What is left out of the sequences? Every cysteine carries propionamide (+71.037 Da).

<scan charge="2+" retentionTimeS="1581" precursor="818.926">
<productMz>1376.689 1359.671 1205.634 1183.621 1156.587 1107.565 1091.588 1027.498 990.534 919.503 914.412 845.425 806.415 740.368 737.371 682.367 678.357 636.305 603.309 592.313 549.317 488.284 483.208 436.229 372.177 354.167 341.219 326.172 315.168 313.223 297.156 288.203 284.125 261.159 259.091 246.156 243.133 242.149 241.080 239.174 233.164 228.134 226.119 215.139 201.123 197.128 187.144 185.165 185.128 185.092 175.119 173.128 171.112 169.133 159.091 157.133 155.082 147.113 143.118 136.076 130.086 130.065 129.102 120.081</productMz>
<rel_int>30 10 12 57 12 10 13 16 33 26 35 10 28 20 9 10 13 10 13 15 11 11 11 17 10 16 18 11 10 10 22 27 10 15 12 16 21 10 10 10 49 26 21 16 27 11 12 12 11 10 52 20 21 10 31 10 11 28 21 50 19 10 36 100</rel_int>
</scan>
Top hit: FIGNNTAIQEIFNR
Probability: 0.99
Calculated monoisotopic mass: 1635.8369 Da
Bond coverage: 10 of 13
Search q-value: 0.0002
Species: Homo sapiens
Precursor neutral mass: 1635.837 Da
Peptide ends: one end was not made by the enzyme
Order taken from the database: F1-I2, G3-N4, F12-N13
Ions assigned: immonium F (120.081), y1 (175.119), a2 (233.164), b2 (261.159), y3 (436.229), y4 (549.317), y10^2 (603.309), y5 (678.357), y6 (806.415), y7 (919.503), y8 (990.534), y9 (1091.588), b11-H2O (1183.621), y10 (1205.634), y12-NH3 (1359.671), y12 (1376.689)

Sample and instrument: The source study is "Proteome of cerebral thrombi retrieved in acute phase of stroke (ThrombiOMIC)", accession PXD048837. Organism of origin: Homo sapiens. Sample details: material: cerebral thrombus; clinical group: acute ischemic stroke with large vessel occlusion; treatment: mechanical thrombectomy; extract: gel portion 130-40 kDa, in-gel tryptic digest. The proteins underwent trypsin digestion. The peptide ions were fragmented by HCD; the mass spectrometer was Q Exactive.